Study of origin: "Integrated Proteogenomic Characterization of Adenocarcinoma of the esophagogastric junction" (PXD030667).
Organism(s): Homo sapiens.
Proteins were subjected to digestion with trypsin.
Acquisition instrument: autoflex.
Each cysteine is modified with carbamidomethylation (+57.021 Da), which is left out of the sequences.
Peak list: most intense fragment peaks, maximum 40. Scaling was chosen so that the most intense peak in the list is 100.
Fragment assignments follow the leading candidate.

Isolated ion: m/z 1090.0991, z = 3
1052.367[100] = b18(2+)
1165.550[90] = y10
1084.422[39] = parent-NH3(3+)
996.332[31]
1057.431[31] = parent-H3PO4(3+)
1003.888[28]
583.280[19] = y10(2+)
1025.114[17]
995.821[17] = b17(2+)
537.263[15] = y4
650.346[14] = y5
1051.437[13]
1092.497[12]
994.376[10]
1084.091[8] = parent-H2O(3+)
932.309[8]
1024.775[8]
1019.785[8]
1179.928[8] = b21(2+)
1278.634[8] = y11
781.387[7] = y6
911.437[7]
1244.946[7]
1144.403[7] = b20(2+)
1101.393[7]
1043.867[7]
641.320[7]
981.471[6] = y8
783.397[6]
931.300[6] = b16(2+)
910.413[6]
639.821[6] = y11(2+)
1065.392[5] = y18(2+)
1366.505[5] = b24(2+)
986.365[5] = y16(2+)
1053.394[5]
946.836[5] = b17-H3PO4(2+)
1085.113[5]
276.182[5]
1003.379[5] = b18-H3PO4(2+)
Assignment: VLSGNCNHQEGTS(+79.97)S(+79.97)DDELPSAEMIDFQK
Confidence in the match: 25%
Also possible: VLS(+79.97)GNCNHQEGTS(+79.97)SDDELPSAEMIDFQK (prob. 20%); VLS(+79.97)GNCNHQEGTSS(+79.97)DDELPSAEMIDFQK (prob. 20%); VLS(+79.97)GNCNHQEGT(+79.97)SSDDELPSAEMIDFQK (prob. 10%)
These differ only in where the modification sits.
Measured neutral mass: 3267.275 Da